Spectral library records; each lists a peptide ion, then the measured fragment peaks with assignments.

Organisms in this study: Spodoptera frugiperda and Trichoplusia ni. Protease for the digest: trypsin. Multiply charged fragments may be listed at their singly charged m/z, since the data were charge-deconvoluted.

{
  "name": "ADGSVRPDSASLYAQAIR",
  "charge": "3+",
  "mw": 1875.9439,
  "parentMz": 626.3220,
  "masses": [129.103, 130.086, 136.076, 141.065, 147.113, 159.077, 173.128, 173.919, 175.119, 178.236, 187.071, 207.113, 218.149, 220.167, 285.677, 287.151, 297.135, 312.225, 359.239, 487.300, 552.763, 558.337, 617.277, 721.404, 774.430, 798.373, 806.377, 834.486, 839.392, 846.957, 910.827, 921.521, 937.426, 956.441, 1015.470, 1025.465, 1026.456, 1043.475, 1124.556, 1128.572, 1156.557, 1171.917, 1690.887, 1805.916],
  "heights": [76, 50, 474, 76, 62, 58, 48, 42, 221, 97, 68, 49, 60, 50, 50, 99, 59, 61, 88, 262, 56, 747, 175, 999, 92, 79, 286, 103, 67, 86, 55, 100, 201, 189, 72, 412, 155, 291, 87, 275, 274, 70, 649, 133],
  "ann": ["", "", "Imm-Y", "", "", "a2", "", "", "y1", "", "b2", "", "", "", "", "", "", "", "y3", "y4", "", "y5", "", "y6", "", "b8", "", "y7", "", "", "", "y8", "", "b10", "", "b11-H2O", "b11-NH3", "b11", "", "a12", "b12", "", "y16", "y17"]
}
Match probability: 99%